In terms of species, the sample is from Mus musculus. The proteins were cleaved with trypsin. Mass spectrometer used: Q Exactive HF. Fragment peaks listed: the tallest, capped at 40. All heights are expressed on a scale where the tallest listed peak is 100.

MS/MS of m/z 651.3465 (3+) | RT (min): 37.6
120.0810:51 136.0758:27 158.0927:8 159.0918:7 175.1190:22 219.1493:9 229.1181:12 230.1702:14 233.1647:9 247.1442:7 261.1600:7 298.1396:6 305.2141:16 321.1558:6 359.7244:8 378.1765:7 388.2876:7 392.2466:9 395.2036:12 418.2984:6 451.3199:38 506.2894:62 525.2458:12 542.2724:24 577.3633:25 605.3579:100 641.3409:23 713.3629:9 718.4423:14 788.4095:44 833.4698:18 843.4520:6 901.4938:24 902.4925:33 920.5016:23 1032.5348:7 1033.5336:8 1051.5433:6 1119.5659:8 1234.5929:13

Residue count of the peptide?
14 residues in total.

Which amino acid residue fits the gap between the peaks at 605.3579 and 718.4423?
Taking the difference yields 113.0844, in agreement with leucine or isoleucine (L/I), residue mass 113.0841.

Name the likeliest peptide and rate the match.
(+304.21)-SNVIDSMLFVFGYR
Estimated confidence: 0.99

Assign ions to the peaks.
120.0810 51 imm. F
136.0758 27 imm. Y
158.0927 8 y1-NH3
159.0918 7 ?
175.1190 22 y1
219.1493 9 int(FV-CO)
229.1181 12 int(ID)
230.1702 14 ?
233.1647 9 int(LF-CO)
247.1442 7 int(FV)
261.1600 7 int(LF)
298.1396 6 ?
305.2141 16 intact tag
321.1558 6 y2-NH3
359.7244 8 ?
378.1765 7 y3-NH3
388.2876 7 ?
392.2466 9 b1
395.2036 12 y3
418.2984 6 ?
451.3199 38 ?
506.2894 62 b2
525.2458 12 y4-NH3
542.2724 24 y4
577.3633 25 a3
605.3579 100 b3
641.3409 23 y5
713.3629 9 ?
718.4423 14 b4
788.4095 44 y6
833.4698 18 b5
843.4520 6 ?
901.4938 24 y7
902.4925 33 b6-H2O
920.5016 23 b6
1032.5348 7 y8
1033.5336 8 b7-H2O
1051.5433 6 b7
1119.5659 8 y9
1234.5929 13 y10

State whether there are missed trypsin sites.
No.

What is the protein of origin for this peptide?
Structural maintenance of chromosomes protein 4 (Smc4, Q8CG47), residues 118 to 131.

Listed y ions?
y1, y3, y4, y5, y6, y7, y8, y9 and y10.

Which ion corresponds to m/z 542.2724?
The ion y4 accounts for m/z 542.2724: the last 4 residues (FGYR), charge 1+.